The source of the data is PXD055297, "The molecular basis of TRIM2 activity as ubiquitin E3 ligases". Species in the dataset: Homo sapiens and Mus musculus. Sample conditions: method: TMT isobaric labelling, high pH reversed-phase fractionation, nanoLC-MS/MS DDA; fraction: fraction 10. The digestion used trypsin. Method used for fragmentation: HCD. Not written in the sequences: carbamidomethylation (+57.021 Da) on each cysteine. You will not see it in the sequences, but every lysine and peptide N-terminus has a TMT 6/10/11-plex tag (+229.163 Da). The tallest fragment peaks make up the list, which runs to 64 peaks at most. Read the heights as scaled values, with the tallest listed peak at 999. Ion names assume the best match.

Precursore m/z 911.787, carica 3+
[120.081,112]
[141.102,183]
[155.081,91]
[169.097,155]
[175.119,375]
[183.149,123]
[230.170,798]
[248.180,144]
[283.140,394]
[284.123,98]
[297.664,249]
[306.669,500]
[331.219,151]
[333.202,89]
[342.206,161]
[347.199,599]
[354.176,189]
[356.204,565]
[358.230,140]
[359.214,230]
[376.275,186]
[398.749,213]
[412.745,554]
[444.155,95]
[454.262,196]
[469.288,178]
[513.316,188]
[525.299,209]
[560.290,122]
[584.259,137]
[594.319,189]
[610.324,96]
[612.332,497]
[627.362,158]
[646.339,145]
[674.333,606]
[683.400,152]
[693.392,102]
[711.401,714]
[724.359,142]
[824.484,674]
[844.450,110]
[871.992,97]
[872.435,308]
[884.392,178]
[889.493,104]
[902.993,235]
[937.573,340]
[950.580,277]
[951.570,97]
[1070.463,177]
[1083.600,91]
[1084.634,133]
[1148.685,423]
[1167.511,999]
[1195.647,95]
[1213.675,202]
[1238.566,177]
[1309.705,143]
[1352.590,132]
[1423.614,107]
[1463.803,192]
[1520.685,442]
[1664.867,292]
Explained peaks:
y10	1167.51
intact tag	230.17
b5	711.40
b6	824.48
b5-18^2	347.20
b5^2	356.20
b6^2	412.75
b4^2	306.67
b4	612.33
y14	1520.69
internal-PAN	283.14
y1	175.12
b7	937.57
b4-18^2	297.66
b3	525.30
b9	1213.68
b2	454.26
y6-17^2	354.18
b4-18	594.32
internal-PA-28	141.10
y7	884.39
b7^2	469.29
y9	1070.46
internal-PA	169.10
a5	683.40
y6	724.36
y10^2	584.26
b8	1084.63
y12	1352.59
imm F	120.08
y13	1423.61
b5-18	693.39
internal-PGE	284.12
internal-PGEC	444.16
internal-PG	155.08
Call: SHASVIIFEPANAPGECSGYIER
Certainty: 99%
Formula: C117[13C]4H186N31[15N]O38S; Calculated mass: 2732.3431 Da; Intensity explained: 67%; Bonds covered: 15 of 22; Source protein: Paternally-expressed gene 3 protein (Peg3, Q3URU2); Organism: Mus musculus; Neutral mass: 2732.339 Da; Order taken from the database: S1-H2, N12-A13, G15-E16, S18-E22
Further peaks fit a co-eluting peptide: EGSGNPTPLINPLAGR/2 at m/z 911.50, with y5 513.32, b4 560.29, y6 627.36, b5 674.33, b7 872.44, y9 950.58, y11 1148.69, b10 1195.65, b11 1309.71, y15 1463.80